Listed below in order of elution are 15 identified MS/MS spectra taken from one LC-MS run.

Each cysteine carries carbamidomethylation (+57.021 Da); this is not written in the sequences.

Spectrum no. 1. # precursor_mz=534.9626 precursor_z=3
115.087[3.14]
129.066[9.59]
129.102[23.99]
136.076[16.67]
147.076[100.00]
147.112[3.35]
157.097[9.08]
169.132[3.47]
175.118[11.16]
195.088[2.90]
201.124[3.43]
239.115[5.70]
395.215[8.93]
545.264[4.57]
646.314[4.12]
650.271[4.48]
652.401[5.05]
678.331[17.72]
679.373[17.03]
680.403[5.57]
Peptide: THRPADVVRPVEVGA
Match confidence: strong
Also possible: nothing close
Elemental formula: C69H115N23O21 | Calculated mass: 1601.8638 Da | Precursor error: +1.4 ppm | Observed mass: 1601.866 Da
Ions assigned:
115.087[3.14] <unassigned>
129.066[9.59] <y2-H2O>
129.102[23.99] <int VG-CO>
136.076[16.67] <unassigned>
147.076[100.00] <y2>
147.112[3.35] <unassigned>
157.097[9.08] <int VG>
169.132[3.47] <unassigned>
175.118[11.16] <unassigned>
195.088[2.90] <unassigned>
201.124[3.43] <unassigned>
239.115[5.70] <b2>
395.215[8.93] <b3>
545.264[4.57] <unassigned>
646.314[4.12] <unassigned>
650.271[4.48] <unassigned>
652.401[5.05] <unassigned>
678.331[17.72] <b6>
679.373[17.03] <b12++>
680.403[5.57] <unassigned>

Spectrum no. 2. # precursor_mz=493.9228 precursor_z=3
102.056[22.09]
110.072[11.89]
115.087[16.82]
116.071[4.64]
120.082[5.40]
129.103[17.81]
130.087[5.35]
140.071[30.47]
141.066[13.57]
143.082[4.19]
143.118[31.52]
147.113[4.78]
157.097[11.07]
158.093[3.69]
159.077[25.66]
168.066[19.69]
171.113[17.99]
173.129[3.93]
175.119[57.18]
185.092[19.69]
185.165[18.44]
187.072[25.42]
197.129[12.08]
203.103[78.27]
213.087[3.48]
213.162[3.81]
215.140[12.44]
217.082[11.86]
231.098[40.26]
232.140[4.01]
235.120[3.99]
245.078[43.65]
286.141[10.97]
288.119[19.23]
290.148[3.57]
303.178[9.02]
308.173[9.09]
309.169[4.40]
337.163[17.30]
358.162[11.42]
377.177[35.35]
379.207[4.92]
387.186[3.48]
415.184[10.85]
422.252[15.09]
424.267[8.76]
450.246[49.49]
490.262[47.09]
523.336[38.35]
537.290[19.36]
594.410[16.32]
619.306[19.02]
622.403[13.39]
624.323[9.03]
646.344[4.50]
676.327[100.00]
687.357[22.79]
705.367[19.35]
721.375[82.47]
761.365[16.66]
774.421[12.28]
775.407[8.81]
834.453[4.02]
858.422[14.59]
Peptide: AAGHLPGTVGELSDR
Match confidence: very strong
Also possible: nothing close
Elemental formula: C62H102N20O22 | Calculated mass: 1478.7478 Da | Precursor error: -0.8 ppm | Observed mass: 1478.747 Da
Ions assigned:
102.056[22.09] <imm(E)>
110.072[11.89] <imm(H)>
115.087[16.82] <a2>
116.071[4.64] <unassigned>
120.082[5.40] <unassigned>
129.103[17.81] <unassigned>
130.087[5.35] <unassigned>
140.071[30.47] <unassigned>
141.066[13.57] <unassigned>
143.082[4.19] <b2>
143.118[31.52] <unassigned>
147.113[4.78] <unassigned>
157.097[11.07] <unassigned>
158.093[3.69] <y1-NH3>
159.077[25.66] <unassigned>
168.066[19.69] <unassigned>
171.113[17.99] <unassigned>
173.129[3.93] <unassigned>
175.119[57.18] <y1>
185.092[19.69] <unassigned>
185.165[18.44] <unassigned>
187.072[25.42] <unassigned>
197.129[12.08] <unassigned>
203.103[78.27] <unassigned>
213.087[3.48] <unassigned>
213.162[3.81] <unassigned>
215.140[12.44] <unassigned>
217.082[11.86] <unassigned>
231.098[40.26] <unassigned>
232.140[4.01] <unassigned>
235.120[3.99] <unassigned>
245.078[43.65] <unassigned>
286.141[10.97] <int VGE>
288.119[19.23] <unassigned>
290.148[3.57] <y2>
303.178[9.02] <unassigned>
308.173[9.09] <int GHL>
309.169[4.40] <a4>
337.163[17.30] <b4>
358.162[11.42] <unassigned>
377.177[35.35] <y3>
379.207[4.92] <int AGHL>
387.186[3.48] <int TVGE>
415.184[10.85] <unassigned>
422.252[15.09] <a5>
424.267[8.76] <unassigned>
450.246[49.49] <b5>
490.262[47.09] <y4>
523.336[38.35] <unassigned>
537.290[19.36] <unassigned>
594.410[16.32] <unassigned>
619.306[19.02] <y5>
622.403[13.39] <unassigned>
624.323[9.03] <unassigned>
646.344[4.50] <unassigned>
676.327[100.00] <y6>
687.357[22.79] <b8-H2O>
705.367[19.35] <b8>
721.375[82.47] <unassigned>
761.365[16.66] <unassigned>
774.421[12.28] <unassigned>
775.407[8.81] <unassigned>
834.453[4.02] <unassigned>
858.422[14.59] <unassigned>
Further peaks fit a co-eluting peptide: TEGIDELPSPHAGR (3+, m/z 493.58): b2 231.098, y2 232.140, b3 288.119, y3 303.178, y5 537.290, y6 624.323, y7 721.375

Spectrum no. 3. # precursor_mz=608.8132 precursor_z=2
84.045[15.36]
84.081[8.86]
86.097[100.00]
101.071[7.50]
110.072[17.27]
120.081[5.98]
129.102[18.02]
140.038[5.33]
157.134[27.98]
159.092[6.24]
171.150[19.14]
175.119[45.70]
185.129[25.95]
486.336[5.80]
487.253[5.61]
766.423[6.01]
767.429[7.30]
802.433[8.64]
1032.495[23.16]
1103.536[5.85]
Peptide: LADDGSGDVIVR
Match confidence: strong
Also possible: nothing close
Elemental formula: C50H85N15O20 | Calculated mass: 1215.6095 Da | Precursor error: +1.9 ppm | Observed mass: 1215.612 Da
Ions assigned:
84.045[15.36] <unassigned>
84.081[8.86] <unassigned>
86.097[100.00] <imm(L/I)>
101.071[7.50] <unassigned>
110.072[17.27] <unassigned>
120.081[5.98] <unassigned>
129.102[18.02] <unassigned>
140.038[5.33] <unassigned>
157.134[27.98] <a2>
159.092[6.24] <unassigned>
171.150[19.14] <unassigned>
175.119[45.70] <y1>
185.129[25.95] <b2>
486.336[5.80] <y4>
487.253[5.61] <unassigned>
766.423[6.01] <unassigned>
767.429[7.30] <unassigned>
802.433[8.64] <y8>
1032.495[23.16] <y10>
1103.536[5.85] <y11>

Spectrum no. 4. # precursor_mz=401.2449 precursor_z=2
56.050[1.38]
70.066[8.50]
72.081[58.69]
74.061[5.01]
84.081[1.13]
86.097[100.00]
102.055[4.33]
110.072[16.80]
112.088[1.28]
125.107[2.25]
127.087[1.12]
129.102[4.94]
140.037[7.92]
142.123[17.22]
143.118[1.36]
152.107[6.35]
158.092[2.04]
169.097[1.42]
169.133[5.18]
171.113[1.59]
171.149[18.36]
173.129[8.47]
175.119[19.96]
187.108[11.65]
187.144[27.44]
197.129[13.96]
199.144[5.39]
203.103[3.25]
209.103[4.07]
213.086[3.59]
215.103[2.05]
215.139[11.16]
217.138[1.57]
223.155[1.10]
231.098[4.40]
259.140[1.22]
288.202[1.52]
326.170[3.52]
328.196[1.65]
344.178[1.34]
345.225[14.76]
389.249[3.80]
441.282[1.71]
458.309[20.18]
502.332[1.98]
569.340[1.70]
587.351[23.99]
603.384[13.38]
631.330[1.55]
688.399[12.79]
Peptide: LTELGIR
Match confidence: very strong
Also possible: nothing close
Elemental formula: C35H64N10O11 | Calculated mass: 800.4756 Da | Precursor error: -0.4 ppm | Observed mass: 800.475 Da
Ions assigned:
56.050[1.38] <unassigned>
70.066[8.50] <unassigned>
72.081[58.69] <unassigned>
74.061[5.01] <imm(T)>
84.081[1.13] <unassigned>
86.097[100.00] <imm(L/I)>
102.055[4.33] <imm(E)>
110.072[16.80] <unassigned>
112.088[1.28] <imm(R-NH3)>
125.107[2.25] <unassigned>
127.087[1.12] <unassigned>
129.102[4.94] <unassigned>
140.037[7.92] <unassigned>
142.123[17.22] <unassigned>
143.118[1.36] <int LG-CO>
152.107[6.35] <unassigned>
158.092[2.04] <y1-NH3>
169.097[1.42] <unassigned>
169.133[5.18] <unassigned>
171.113[1.59] <int LG>
171.149[18.36] <unassigned>
173.129[8.47] <unassigned>
175.119[19.96] <y1>
187.108[11.65] <unassigned>
187.144[27.44] <a2>
197.129[13.96] <b2-H2O>
199.144[5.39] <unassigned>
203.103[3.25] <int TE-CO>
209.103[4.07] <unassigned>
213.086[3.59] <int TE-H2O>
215.103[2.05] <unassigned>
215.139[11.16] <b2>
217.138[1.57] <unassigned>
223.155[1.10] <unassigned>
231.098[4.40] <int TE>
259.140[1.22] <unassigned>
288.202[1.52] <y2>
326.170[3.52] <b3-H2O>
328.196[1.65] <y3-NH3>
344.178[1.34] <b3>
345.225[14.76] <y3>
389.249[3.80] <unassigned>
441.282[1.71] <y4-NH3>
458.309[20.18] <y4>
502.332[1.98] <unassigned>
569.340[1.70] <y5-H2O>
587.351[23.99] <y5>
603.384[13.38] <unassigned>
631.330[1.55] <unassigned>
688.399[12.79] <y6>

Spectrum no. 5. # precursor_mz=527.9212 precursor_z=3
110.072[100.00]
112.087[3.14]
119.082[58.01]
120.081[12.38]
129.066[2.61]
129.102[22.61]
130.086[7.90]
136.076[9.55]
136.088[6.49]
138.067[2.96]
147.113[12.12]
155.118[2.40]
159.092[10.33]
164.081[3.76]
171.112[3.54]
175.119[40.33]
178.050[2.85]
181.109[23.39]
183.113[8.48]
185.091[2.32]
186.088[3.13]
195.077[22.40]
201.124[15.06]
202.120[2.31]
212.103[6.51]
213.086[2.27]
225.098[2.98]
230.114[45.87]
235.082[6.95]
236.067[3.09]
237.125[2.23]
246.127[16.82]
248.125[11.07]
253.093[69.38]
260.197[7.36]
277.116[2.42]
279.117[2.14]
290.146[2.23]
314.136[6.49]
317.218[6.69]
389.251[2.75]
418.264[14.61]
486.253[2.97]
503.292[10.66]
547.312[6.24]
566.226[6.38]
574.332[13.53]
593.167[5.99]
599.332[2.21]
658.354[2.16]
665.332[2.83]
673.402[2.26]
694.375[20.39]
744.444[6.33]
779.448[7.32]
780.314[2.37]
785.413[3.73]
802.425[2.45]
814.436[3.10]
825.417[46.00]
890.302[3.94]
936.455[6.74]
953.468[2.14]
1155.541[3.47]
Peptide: HDPTDVDWLGRDR
Match confidence: strong
Also possible: nothing close
Elemental formula: C67H100N22O23 | Calculated mass: 1580.7332 Da | Precursor error: +5.4 ppm | Observed mass: 1580.742 Da
Ions assigned:
110.072[100.00] <imm(H)>
112.087[3.14] <imm(R-NH3)>
119.082[58.01] <unassigned>
120.081[12.38] <unassigned>
129.066[2.61] <unassigned>
129.102[22.61] <unassigned>
130.086[7.90] <unassigned>
136.076[9.55] <unassigned>
136.088[6.49] <unassigned>
138.067[2.96] <unassigned>
147.113[12.12] <unassigned>
155.118[2.40] <unassigned>
159.092[10.33] <imm(W)>
164.081[3.76] <unassigned>
171.112[3.54] <unassigned>
175.119[40.33] <y1>
178.050[2.85] <unassigned>
181.109[23.39] <unassigned>
183.113[8.48] <unassigned>
185.091[2.32] <unassigned>
186.088[3.13] <unassigned>
195.077[22.40] <unassigned>
201.124[15.06] <unassigned>
202.120[2.31] <unassigned>
212.103[6.51] <unassigned>
213.086[2.27] <unassigned>
225.098[2.98] <a2>
230.114[45.87] <unassigned>
235.082[6.95] <b2-H2O>
236.067[3.09] <unassigned>
237.125[2.23] <unassigned>
246.127[16.82] <unassigned>
248.125[11.07] <unassigned>
253.093[69.38] <b2>
260.197[7.36] <unassigned>
277.116[2.42] <unassigned>
279.117[2.14] <unassigned>
290.146[2.23] <y2>
314.136[6.49] <int DPT>
317.218[6.69] <unassigned>
389.251[2.75] <unassigned>
418.264[14.61] <unassigned>
486.253[2.97] <unassigned>
503.292[10.66] <unassigned>
547.312[6.24] <unassigned>
566.226[6.38] <b5>
574.332[13.53] <unassigned>
593.167[5.99] <unassigned>
599.332[2.21] <y5-NH3>
658.354[2.16] <unassigned>
665.332[2.83] <y11++>
673.402[2.26] <unassigned>
694.375[20.39] <unassigned>
744.444[6.33] <unassigned>
779.448[7.32] <unassigned>
780.314[2.37] <b7>
785.413[3.73] <y6-NH3>
802.425[2.45] <y6>
814.436[3.10] <unassigned>
825.417[46.00] <unassigned>
890.302[3.94] <unassigned>
936.455[6.74] <unassigned>
953.468[2.14] <unassigned>
1155.541[3.47] <unassigned>
Further peaks fit a co-eluting peptide: TQMFETGIK (2+, m/z 527.76): y1 147.113, b2 230.114, y2 260.197, y3 317.218, y4 418.264, y5 547.312, y6 694.375, y7 825.417

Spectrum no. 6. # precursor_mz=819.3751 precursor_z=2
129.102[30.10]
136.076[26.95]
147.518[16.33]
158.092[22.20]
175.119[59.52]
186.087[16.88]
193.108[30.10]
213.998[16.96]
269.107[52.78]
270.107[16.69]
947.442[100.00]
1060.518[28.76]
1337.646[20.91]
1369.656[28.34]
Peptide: NADGGYIADEQTLDR
Match confidence: strong
Also possible: nothing close
Elemental formula: C67H104N20O28 | Calculated mass: 1636.7329 Da | Precursor error: +1.7 ppm | Observed mass: 1636.736 Da
Ions assigned:
129.102[30.10] <unassigned>
136.076[26.95] <imm(Y)>
147.518[16.33] <unassigned>
158.092[22.20] <a2>
175.119[59.52] <y1>
186.087[16.88] <b2>
193.108[30.10] <unassigned>
213.998[16.96] <unassigned>
269.107[52.78] <unassigned>
270.107[16.69] <unassigned>
947.442[100.00] <y8>
1060.518[28.76] <y9>
1337.646[20.91] <y12>
1369.656[28.34] <unassigned>

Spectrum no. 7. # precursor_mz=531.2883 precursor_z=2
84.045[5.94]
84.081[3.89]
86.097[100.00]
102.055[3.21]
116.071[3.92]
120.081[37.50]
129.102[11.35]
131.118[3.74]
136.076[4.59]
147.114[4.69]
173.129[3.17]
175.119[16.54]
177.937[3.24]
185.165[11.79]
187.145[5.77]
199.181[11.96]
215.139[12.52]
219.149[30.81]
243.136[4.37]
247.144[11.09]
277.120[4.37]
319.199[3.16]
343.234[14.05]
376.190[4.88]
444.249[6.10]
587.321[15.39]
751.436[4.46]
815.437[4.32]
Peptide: VFEVPM(+15.99)PVK
Match confidence: very strong
Also possible: nothing close
Elemental formula: C50H80N10O13S | Calculated mass: 1060.5627 Da | Precursor error: -0.6 ppm | Observed mass: 1060.562 Da
Ions assigned:
84.045[5.94] <imm(E-H2O)>
84.081[3.89] <imm(K-NH3)>
86.097[100.00] <unassigned>
102.055[3.21] <imm(E)>
116.071[3.92] <unassigned>
120.081[37.50] <imm(F)>
129.102[11.35] <y1-H2O>
131.118[3.74] <unassigned>
136.076[4.59] <unassigned>
147.114[4.69] <y1>
173.129[3.17] <unassigned>
175.119[16.54] <unassigned>
177.937[3.24] <unassigned>
185.165[11.79] <unassigned>
187.145[5.77] <unassigned>
199.181[11.96] <unassigned>
215.139[12.52] <unassigned>
219.149[30.81] <a2>
243.136[4.37] <unassigned>
247.144[11.09] <b2>
277.120[4.37] <unassigned>
319.199[3.16] <unassigned>
343.234[14.05] <y3>
376.190[4.88] <b3>
444.249[6.10] <unassigned>
587.321[15.39] <y5>
751.436[4.46] <y7-CH4SO>
815.437[4.32] <y7>

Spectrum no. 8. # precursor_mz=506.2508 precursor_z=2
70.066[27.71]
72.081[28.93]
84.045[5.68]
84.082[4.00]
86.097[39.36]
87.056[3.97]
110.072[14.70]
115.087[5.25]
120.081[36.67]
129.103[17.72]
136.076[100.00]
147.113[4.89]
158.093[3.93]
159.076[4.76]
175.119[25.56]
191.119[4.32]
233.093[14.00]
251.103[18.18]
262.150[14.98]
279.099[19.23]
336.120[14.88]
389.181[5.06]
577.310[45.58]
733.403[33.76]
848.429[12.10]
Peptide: YDGVASLMR
Match confidence: very strong
Also possible: nothing close
Elemental formula: C43H70N12O14S | Calculated mass: 1010.4855 Da | Precursor error: +1.5 ppm | Observed mass: 1010.487 Da
Ions assigned:
70.066[27.71] <unassigned>
72.081[28.93] <imm(V)>
84.045[5.68] <unassigned>
84.082[4.00] <unassigned>
86.097[39.36] <imm(L/I)>
87.056[3.97] <unassigned>
110.072[14.70] <unassigned>
115.087[5.25] <unassigned>
120.081[36.67] <unassigned>
129.103[17.72] <unassigned>
136.076[100.00] <imm(Y)>
147.113[4.89] <unassigned>
158.093[3.93] <y1-NH3>
159.076[4.76] <int AS>
175.119[25.56] <y1>
191.119[4.32] <unassigned>
233.093[14.00] <unassigned>
251.103[18.18] <a2>
262.150[14.98] <unassigned>
279.099[19.23] <b2>
336.120[14.88] <b3>
389.181[5.06] <unassigned>
577.310[45.58] <y5>
733.403[33.76] <y7>
848.429[12.10] <y8>

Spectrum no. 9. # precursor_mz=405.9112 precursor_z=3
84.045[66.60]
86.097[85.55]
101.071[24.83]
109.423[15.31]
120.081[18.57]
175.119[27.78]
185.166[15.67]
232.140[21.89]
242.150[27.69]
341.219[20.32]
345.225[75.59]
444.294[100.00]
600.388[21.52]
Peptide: IQVFQGVVIGR
Match confidence: very strong
Also possible: nothing close
Elemental formula: C56H94N16O14 | Calculated mass: 1214.7135 Da | Precursor error: -1.5 ppm | Observed mass: 1214.712 Da
Ions assigned:
84.045[66.60] <imm(Q-NH3)>
86.097[85.55] <imm(L/I)>
101.071[24.83] <imm(Q)>
109.423[15.31] <unassigned>
120.081[18.57] <imm(F)>
175.119[27.78] <y1>
185.166[15.67] <unassigned>
232.140[21.89] <y2>
242.150[27.69] <b2>
341.219[20.32] <b3>
345.225[75.59] <y3>
444.294[100.00] <y4>
600.388[21.52] <y6>

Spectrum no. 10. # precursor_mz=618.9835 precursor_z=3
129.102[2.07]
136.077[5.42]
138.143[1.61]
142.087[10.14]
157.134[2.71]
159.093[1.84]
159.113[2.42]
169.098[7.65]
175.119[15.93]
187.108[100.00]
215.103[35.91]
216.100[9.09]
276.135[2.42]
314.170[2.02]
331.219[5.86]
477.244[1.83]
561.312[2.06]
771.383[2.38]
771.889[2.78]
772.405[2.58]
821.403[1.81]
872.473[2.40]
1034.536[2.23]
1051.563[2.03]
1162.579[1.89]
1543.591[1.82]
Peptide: DVVSQFQYVVETERR
Match confidence: strong
Also possible: nothing close
Elemental formula: C81H127N23O27 | Calculated mass: 1853.9272 Da | Precursor error: +0.8 ppm | Observed mass: 1853.929 Da
Ions assigned:
129.102[2.07] <unassigned>
136.077[5.42] <imm(Y)>
138.143[1.61] <unassigned>
142.087[10.14] <unassigned>
157.134[2.71] <unassigned>
159.093[1.84] <unassigned>
159.113[2.42] <unassigned>
169.098[7.65] <unassigned>
175.119[15.93] <y1>
187.108[100.00] <a2>
215.103[35.91] <b2>
216.100[9.09] <unassigned>
276.135[2.42] <int QF>
314.170[2.02] <b3>
331.219[5.86] <y2>
477.244[1.83] <unassigned>
561.312[2.06] <y4>
771.383[2.38] <y12++>
771.889[2.78] <y12++ iso1>
772.405[2.58] <y6-NH3>
821.403[1.81] <unassigned>
872.473[2.40] <unassigned>
1034.536[2.23] <y8-NH3>
1051.563[2.03] <y8>
1162.579[1.89] <y9-NH3>
1543.591[1.82] <unassigned>

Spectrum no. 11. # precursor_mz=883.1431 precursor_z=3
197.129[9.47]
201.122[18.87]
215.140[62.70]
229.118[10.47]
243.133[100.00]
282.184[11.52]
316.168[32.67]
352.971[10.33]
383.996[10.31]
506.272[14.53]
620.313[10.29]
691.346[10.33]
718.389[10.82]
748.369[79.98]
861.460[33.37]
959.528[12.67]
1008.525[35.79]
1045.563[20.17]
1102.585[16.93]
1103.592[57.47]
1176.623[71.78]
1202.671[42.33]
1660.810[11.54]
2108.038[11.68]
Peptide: LEAPVINIHHSFLPAFIGANPYAR
Match confidence: strong
Also possible: nothing close
Elemental formula: C125H187N33O31 | Calculated mass: 2646.4071 Da | Precursor error: +0.1 ppm | Observed mass: 2646.407 Da
Ions assigned:
197.129[9.47] <int PV>
201.122[18.87] <unassigned>
215.140[62.70] <a2>
229.118[10.47] <unassigned>
243.133[100.00] <b2>
282.184[11.52] <unassigned>
316.168[32.67] <int PAF>
352.971[10.33] <unassigned>
383.996[10.31] <unassigned>
506.272[14.53] <y4>
620.313[10.29] <y5>
691.346[10.33] <y6>
718.389[10.82] <unassigned>
748.369[79.98] <y7>
861.460[33.37] <y8>
959.528[12.67] <unassigned>
1008.525[35.79] <y9>
1045.563[20.17] <unassigned>
1102.585[16.93] <unassigned>
1103.592[57.47] <unassigned>
1176.623[71.78] <y11>
1202.671[42.33] <unassigned>
1660.810[11.54] <unassigned>
2108.038[11.68] <unassigned>

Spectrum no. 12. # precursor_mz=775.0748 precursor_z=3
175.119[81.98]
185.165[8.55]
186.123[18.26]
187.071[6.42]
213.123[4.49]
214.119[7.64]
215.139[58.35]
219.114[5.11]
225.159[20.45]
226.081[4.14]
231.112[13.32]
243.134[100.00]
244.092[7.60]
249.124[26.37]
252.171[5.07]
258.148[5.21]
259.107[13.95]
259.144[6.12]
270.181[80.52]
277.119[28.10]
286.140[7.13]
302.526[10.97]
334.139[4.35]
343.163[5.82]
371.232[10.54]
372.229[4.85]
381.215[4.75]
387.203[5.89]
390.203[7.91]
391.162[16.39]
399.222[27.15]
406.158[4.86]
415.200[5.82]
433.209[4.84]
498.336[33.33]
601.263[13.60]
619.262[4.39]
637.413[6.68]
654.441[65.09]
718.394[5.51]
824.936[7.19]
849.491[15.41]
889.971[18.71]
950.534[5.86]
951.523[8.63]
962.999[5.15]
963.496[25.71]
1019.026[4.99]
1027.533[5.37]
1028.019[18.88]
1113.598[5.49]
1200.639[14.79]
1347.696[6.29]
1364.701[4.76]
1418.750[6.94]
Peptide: GVIEFENVAFSYTPDRPLIR
Match confidence: strong
Also possible: nothing close
Elemental formula: C107H163N27O31 | Calculated mass: 2322.2008 Da | Precursor error: +0.7 ppm | Observed mass: 2322.203 Da
Ions assigned:
175.119[81.98] <y1>
185.165[8.55] <unassigned>
186.123[18.26] <int NV-CO>
187.071[6.42] <unassigned>
213.123[4.49] <unassigned>
214.119[7.64] <int NV>
215.139[58.35] <int IE-CO>
219.114[5.11] <int AF>
225.159[20.45] <unassigned>
226.081[4.14] <int EN-H2O>
231.112[13.32] <unassigned>
243.134[100.00] <int IE>
244.092[7.60] <int EN>
249.124[26.37] <int EF-CO>
252.171[5.07] <b3-H2O>
258.148[5.21] <unassigned>
259.107[13.95] <int EF-H2O>
259.144[6.12] <unassigned>
270.181[80.52] <b3>
277.119[28.10] <int EF>
286.140[7.13] <unassigned>
302.526[10.97] <unassigned>
334.139[4.35] <unassigned>
343.163[5.82] <int ENV>
371.232[10.54] <unassigned>
372.229[4.85] <unassigned>
381.215[4.75] <b4-H2O>
387.203[5.89] <unassigned>
390.203[7.91] <int IEF>
391.162[16.39] <int FEN>
399.222[27.15] <b4>
406.158[4.86] <int EFE>
415.200[5.82] <unassigned>
433.209[4.84] <unassigned>
498.336[33.33] <y4>
601.263[13.60] <unassigned>
619.262[4.39] <unassigned>
637.413[6.68] <y5-NH3>
654.441[65.09] <y5>
718.394[5.51] <y12++>
824.936[7.19] <y14++>
849.491[15.41] <y7-NH3>
889.971[18.71] <unassigned>
950.534[5.86] <y8-NH3>
951.523[8.63] <unassigned>
962.999[5.15] <y16++>
963.496[25.71] <unassigned>
1019.026[4.99] <y17-NH3++>
1027.533[5.37] <y17++>
1028.019[18.88] <unassigned>
1113.598[5.49] <y9-NH3>
1200.639[14.79] <y10-NH3>
1347.696[6.29] <y11-NH3>
1364.701[4.76] <unassigned>
1418.750[6.94] <y12-NH3>

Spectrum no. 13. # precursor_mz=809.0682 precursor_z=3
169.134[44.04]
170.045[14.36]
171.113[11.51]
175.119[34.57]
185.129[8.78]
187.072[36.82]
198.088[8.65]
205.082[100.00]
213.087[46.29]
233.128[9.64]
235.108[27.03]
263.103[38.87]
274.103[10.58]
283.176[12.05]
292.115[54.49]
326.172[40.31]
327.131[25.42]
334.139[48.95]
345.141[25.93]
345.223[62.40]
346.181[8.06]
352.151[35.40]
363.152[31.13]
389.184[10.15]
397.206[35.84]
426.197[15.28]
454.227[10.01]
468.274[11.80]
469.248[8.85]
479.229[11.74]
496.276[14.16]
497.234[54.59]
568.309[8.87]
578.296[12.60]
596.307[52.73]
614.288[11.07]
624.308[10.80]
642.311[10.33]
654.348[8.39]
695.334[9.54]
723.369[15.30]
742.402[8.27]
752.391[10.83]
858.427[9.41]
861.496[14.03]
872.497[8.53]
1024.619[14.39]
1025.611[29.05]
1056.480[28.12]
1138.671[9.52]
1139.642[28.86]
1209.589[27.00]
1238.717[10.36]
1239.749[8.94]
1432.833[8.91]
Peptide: DGGPVAVGVNTGGGAISGTPDLAVASGE
Match confidence: strong
Also possible: nothing close
Elemental formula: C101H165N29O40 | Calculated mass: 2424.1769 Da | Precursor error: +2.4 ppm | Observed mass: 2424.183 Da
Ions assigned:
169.134[44.04] <unassigned>
170.045[14.36] <unassigned>
171.113[11.51] <unassigned>
175.119[34.57] <unassigned>
185.129[8.78] <unassigned>
187.072[36.82] <y2-H2O>
198.088[8.65] <unassigned>
205.082[100.00] <y2>
213.087[46.29] <unassigned>
233.128[9.64] <unassigned>
235.108[27.03] <unassigned>
263.103[38.87] <unassigned>
274.103[10.58] <y3-H2O>
283.176[12.05] <unassigned>
292.115[54.49] <y3>
326.172[40.31] <int PDL>
327.131[25.42] <b4>
334.139[48.95] <unassigned>
345.141[25.93] <y4-H2O>
345.223[62.40] <unassigned>
346.181[8.06] <unassigned>
352.151[35.40] <unassigned>
363.152[31.13] <y4>
389.184[10.15] <unassigned>
397.206[35.84] <int PDLA>
426.197[15.28] <b5>
454.227[10.01] <unassigned>
468.274[11.80] <unassigned>
469.248[8.85] <unassigned>
479.229[11.74] <b6-H2O>
496.276[14.16] <int PDLAV>
497.234[54.59] <b6>
568.309[8.87] <a7>
578.296[12.60] <b7-H2O>
596.307[52.73] <b7>
614.288[11.07] <unassigned>
624.308[10.80] <unassigned>
642.311[10.33] <unassigned>
654.348[8.39] <unassigned>
695.334[9.54] <unassigned>
723.369[15.30] <unassigned>
742.402[8.27] <unassigned>
752.391[10.83] <b9>
858.427[9.41] <y9>
861.496[14.03] <unassigned>
872.497[8.53] <unassigned>
1024.619[14.39] <unassigned>
1025.611[29.05] <unassigned>
1056.480[28.12] <unassigned>
1138.671[9.52] <unassigned>
1139.642[28.86] <unassigned>
1209.589[27.00] <b15>
1238.717[10.36] <unassigned>
1239.749[8.94] <unassigned>
1432.833[8.91] <unassigned>

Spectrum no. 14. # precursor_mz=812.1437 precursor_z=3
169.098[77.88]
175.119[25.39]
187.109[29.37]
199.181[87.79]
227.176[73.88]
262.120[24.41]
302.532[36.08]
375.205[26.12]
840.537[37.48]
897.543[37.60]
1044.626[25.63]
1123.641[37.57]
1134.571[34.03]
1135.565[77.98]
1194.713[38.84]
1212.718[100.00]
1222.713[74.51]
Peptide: ILLAEIRGEQVPAFGPLQTILR
Match confidence: strong
Also possible: nothing close
Elemental formula: C112H188N30O30 | Calculated mass: 2433.4108 Da | Precursor error: -0.6 ppm | Observed mass: 2433.409 Da
Ions assigned:
169.098[77.88] <int PA>
175.119[25.39] <y1>
187.109[29.37] <unassigned>
199.181[87.79] <a2>
227.176[73.88] <b2>
262.120[24.41] <unassigned>
302.532[36.08] <unassigned>
375.205[26.12] <unassigned>
840.537[37.48] <y7>
897.543[37.60] <y8>
1044.626[25.63] <y9>
1123.641[37.57] <b10>
1134.571[34.03] <unassigned>
1135.565[77.98] <unassigned>
1194.713[38.84] <y11-H2O>
1212.718[100.00] <y11>
1222.713[74.51] <b11>

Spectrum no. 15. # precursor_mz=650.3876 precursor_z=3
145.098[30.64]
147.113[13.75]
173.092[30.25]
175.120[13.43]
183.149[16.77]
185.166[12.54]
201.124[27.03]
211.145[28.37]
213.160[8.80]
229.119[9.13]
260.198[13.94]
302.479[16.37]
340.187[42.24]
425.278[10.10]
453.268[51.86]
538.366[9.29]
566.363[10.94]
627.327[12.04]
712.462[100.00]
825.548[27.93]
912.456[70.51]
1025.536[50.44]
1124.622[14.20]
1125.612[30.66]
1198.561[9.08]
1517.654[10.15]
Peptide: TAVFHALGDIVIPLELIK
Match confidence: strong
Also possible: nothing close
Elemental formula: C93H153N21O24 | Calculated mass: 1948.1397 Da | Precursor error: +0.6 ppm | Observed mass: 1948.141 Da
Ions assigned:
145.098[30.64] <a2>
147.113[13.75] <y1>
173.092[30.25] <b2>
175.120[13.43] <unassigned>
183.149[16.77] <int IP-CO>
185.166[12.54] <int IV-CO>
201.124[27.03] <int DI-CO>
211.145[28.37] <int IP>
213.160[8.80] <int IV>
229.119[9.13] <int DI>
260.198[13.94] <y2>
302.479[16.37] <unassigned>
340.187[42.24] <int PLE>
425.278[10.10] <unassigned>
453.268[51.86] <unassigned>
538.366[9.29] <unassigned>
566.363[10.94] <unassigned>
627.327[12.04] <b6>
712.462[100.00] <y6>
825.548[27.93] <y7>
912.456[70.51] <b9>
1025.536[50.44] <b10>
1124.622[14.20] <b11>
1125.612[30.66] <unassigned>
1198.561[9.08] <unassigned>
1517.654[10.15] <unassigned>

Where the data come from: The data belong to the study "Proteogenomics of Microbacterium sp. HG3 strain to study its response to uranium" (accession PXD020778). The analysed material came from Microbacterium sp. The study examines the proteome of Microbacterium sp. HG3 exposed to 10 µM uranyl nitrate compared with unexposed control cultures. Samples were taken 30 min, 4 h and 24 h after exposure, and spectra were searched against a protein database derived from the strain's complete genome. Digestion of the proteins employed trypsin. Acquired on Q Exactive HF.